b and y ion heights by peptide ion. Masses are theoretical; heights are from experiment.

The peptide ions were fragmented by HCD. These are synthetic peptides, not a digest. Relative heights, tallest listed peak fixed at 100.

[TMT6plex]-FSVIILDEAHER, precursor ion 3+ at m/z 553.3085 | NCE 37
175.119/13 y_1
221.114/5 y_3(2+)
256.632/3 y_4(2+)
304.162/6 y_2
321.154/2 y_5(2+)
377.239/5 b_1
378.667/4 y_6(2+)
435.209/6 y_7(2+)
441.220/11 y_3
464.271/24 b_2
512.258/24 y_4
563.339/92 b_3
641.300/34 y_5
676.423/100 b_4
756.327/59 y_6
789.507/30 b_5
869.411/46 y_7
902.591/1 b_6
982.495/16 y_8
1017.618/3 b_7
1095.579/1 y_9

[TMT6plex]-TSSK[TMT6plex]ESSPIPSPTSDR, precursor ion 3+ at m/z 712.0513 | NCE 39
175.119/100 y_1
288.143/6 y_5(2+)
290.146/5 y_2
331.218/14 b_1
377.178/4 y_3
380.185/7 y_7(2+)
418.250/5 b_2
431.774/10 b_4(2+)
478.226/2 y_4
496.295/35 b_5(2+)
505.282/4 b_3
539.811/33 b_6(2+)
575.278/21 y_5
583.327/85 b_7(2+)
631.853/17 b_8(2+)
662.310/11 y_6
688.395/95 b_9(2+)
736.922/3 b_10(2+)
759.363/95 y_7
780.438/16 b_11(2+)
815.436/2 y_13(2+)
858.952/4 y_14(2+)
872.447/5 y_8
879.488/2 b_13(2+)
902.468/9 y_15(2+)
923.004/1 b_14(2+)
969.500/29 y_9
980.517/18 b_15(2+)
1056.532/8 y_10
1078.615/3 b_6
1143.564/9 y_11
1165.646/4 b_7
1272.607/2 y_12
1375.783/4 b_9

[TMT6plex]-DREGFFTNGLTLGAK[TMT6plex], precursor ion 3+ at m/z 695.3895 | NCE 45
251.153/6 b_2(2+)
315.674/4 b_3(2+)
345.197/19 b_1
376.276/58 y_1
417.719/8 b_5(2+)
447.313/25 y_2
491.253/10 b_6(2+)
501.298/6 b_2
504.334/100 y_3
541.777/11 b_7(2+)
598.799/29 b_8(2+)
617.418/30 y_4
627.309/27 b_9(2+)
630.341/4 b_3
683.851/3 b_10(2+)
687.362/3 b_4
718.466/19 y_5
831.550/1 y_6
834.431/7 b_5
888.572/1 y_7
981.499/5 b_6
1082.547/3 b_7
1196.590/5 b_8
1253.611/7 b_9

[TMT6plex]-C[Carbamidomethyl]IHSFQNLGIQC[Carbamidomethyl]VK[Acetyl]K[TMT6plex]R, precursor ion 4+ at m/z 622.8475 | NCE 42
175.119/34 y_1
320.676/98 b_3(2+)
364.192/82 b_4(2+)
390.201/100 b_1
401.279/19 y_4(2+)
437.726/12 b_5(2+)
481.294/11 y_5(2+)
501.755/16 b_6(2+)
503.285/95 b_2
532.377/3 y_2
545.324/25 y_6(2+)
558.777/15 b_7(2+)
601.866/11 y_7(2+)
630.376/69 y_8(2+)
640.344/30 b_3
643.829/5 b_9(2+)
686.918/24 y_9(2+)
700.396/3 y_15(3+)
702.482/6 y_3
727.376/16 b_4
743.940/20 y_10(2+)
807.969/7 y_11(2+)
874.444/5 b_5
961.581/7 y_5
1089.640/15 y_6
1259.745/7 y_8

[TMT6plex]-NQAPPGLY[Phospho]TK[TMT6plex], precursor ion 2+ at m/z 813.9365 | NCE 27
344.213/9 b_1
376.276/9 y_1
472.272/21 b_2
477.323/3 y_2
542.786/8 y_7(2+)
543.309/100 b_3
640.362/7 b_4
720.353/4 y_3
833.437/2 y_4
890.459/15 y_5
907.520/3 b_7
987.511/8 y_6
1084.564/53 y_7
1155.601/8 y_8
1251.597/2 b_9

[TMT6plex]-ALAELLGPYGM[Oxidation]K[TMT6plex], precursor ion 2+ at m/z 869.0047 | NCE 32
301.207/42 b_1
376.276/21 y_1
414.291/46 b_2
485.328/38 b_3
523.311/4 y_2
580.333/12 y_3
614.371/88 b_4
727.455/100 b_5
840.539/92 b_6
897.470/54 y_6
1010.554/29 y_7
1123.638/17 y_8
1157.677/8 b_9
1214.698/4 b_10
1252.681/12 y_9
1323.718/12 y_10
1436.802/8 y_11

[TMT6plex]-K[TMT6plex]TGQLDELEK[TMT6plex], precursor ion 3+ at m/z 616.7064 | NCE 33
294.218/6 b_1(2+)
344.742/5 b_2(2+)
373.252/8 b_3(2+)
376.276/24 y_1
437.282/39 b_4(2+)
493.824/25 b_5(2+)
505.318/29 y_2
551.337/100 b_6(2+)
587.428/4 b_1
615.858/58 b_7(2+)
618.402/21 y_3
672.400/20 b_8(2+)
736.922/15 b_9(2+)
747.445/27 y_4
862.472/13 y_5
873.556/2 b_4
975.556/5 y_6
1101.667/2 b_6
1160.636/1 y_8